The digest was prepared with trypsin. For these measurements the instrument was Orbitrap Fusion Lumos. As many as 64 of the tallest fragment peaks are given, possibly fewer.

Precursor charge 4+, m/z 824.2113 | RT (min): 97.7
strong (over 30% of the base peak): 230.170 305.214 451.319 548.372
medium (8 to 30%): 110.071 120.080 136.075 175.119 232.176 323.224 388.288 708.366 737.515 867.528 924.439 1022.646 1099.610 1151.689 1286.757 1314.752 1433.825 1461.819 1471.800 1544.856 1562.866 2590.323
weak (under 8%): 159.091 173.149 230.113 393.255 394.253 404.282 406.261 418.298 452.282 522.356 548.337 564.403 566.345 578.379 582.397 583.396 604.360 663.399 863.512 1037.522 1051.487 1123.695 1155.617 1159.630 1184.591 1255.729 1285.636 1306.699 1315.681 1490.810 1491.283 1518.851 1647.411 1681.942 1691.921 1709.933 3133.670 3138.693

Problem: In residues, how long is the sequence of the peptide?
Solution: Number of residues: 17.

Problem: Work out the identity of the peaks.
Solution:
* 451.319 = y1
* 548.372 = y2
* 663.399 = y3
* 1255.729 = y5
* 1471.800 = y7
* 737.515 = b1
* 1022.646 = b4
* 1151.689 = b5
* 1314.752 = b6
* 1461.819 = b7
* 1562.866 = b8
* 1709.933 = b9
* 1544.856 = b8-H2O
* 1691.921 = b9-H2O
* 1123.695 = a5
* 1286.757 = a6
* 1433.825 = a7
* 1681.942 = a9
* 1647.411 = precursor++
* 548.337 = int(K[+304.2071]D)
* 708.366 = int(DC[+57.0215]K[+304.2071])
* 120.080 = immonium F
* 136.075 = immonium Y
* 305.214 = tag ion

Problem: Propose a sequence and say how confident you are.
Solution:
  [+304.2071]-K[+304.2071]IGDEYFTFITDC[+57.0215]K[+304.2071]DPK[+304.2071] - 0.99

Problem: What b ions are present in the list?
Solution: b1, b4, b5, b6, b7, b8 and b9.

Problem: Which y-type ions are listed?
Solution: y1, y2, y3, y5 and y7.

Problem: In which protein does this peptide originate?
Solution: T-complex protein 1 subunit gamma (Cct3, P80318), residues 354 to 370.

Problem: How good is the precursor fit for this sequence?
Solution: Calculated m/z 824.2113 implies an error of 0.0 ppm.